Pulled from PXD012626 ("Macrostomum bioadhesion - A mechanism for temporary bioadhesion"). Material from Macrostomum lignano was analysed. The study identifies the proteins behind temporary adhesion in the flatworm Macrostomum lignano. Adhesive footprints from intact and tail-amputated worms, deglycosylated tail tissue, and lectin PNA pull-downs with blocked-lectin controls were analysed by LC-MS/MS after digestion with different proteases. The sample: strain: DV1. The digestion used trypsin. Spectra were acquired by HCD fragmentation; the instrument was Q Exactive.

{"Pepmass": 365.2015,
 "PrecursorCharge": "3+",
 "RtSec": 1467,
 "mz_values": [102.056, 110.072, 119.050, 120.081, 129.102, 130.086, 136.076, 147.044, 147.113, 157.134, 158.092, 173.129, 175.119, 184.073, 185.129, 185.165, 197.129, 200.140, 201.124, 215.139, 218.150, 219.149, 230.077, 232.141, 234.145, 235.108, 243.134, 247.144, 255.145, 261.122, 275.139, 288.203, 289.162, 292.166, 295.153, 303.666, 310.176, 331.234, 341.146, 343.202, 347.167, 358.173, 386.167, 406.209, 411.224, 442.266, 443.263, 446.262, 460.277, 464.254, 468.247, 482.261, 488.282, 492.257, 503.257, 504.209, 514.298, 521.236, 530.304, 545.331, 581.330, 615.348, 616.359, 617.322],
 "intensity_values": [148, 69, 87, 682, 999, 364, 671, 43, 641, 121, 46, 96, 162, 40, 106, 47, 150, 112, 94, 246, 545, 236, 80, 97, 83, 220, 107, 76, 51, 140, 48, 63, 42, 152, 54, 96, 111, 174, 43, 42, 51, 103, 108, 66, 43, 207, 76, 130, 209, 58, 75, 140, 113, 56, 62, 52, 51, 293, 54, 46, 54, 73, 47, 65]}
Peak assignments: 147.113 -> y1, 218.150 -> y2, 331.234 -> y3, 460.277 -> y4, 292.166 -> b2, 406.209 -> b3, 521.236 -> b4, 261.122 -> b4²⁺, 129.102 -> y1-H2O, 130.086 -> y1-NH3, 200.140 -> y2-H2O, 201.124 -> y2-NH3, 442.266 -> y4-H2O, 275.139 -> b2-NH3, 504.209 -> b4-NH3, 358.173 -> internal-KND, 102.056 -> imm(E), 136.076 -> imm(Y)
Best hit: YKNDIEIAK
ID confidence: 99%
Mods: none | Theoretical neutral mass: 1092.5815 Da | Share of listed intensity explained: 52% | Bonds covered: 7 of 8 | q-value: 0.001 | Order not fixed by the main ion series: Y1-K2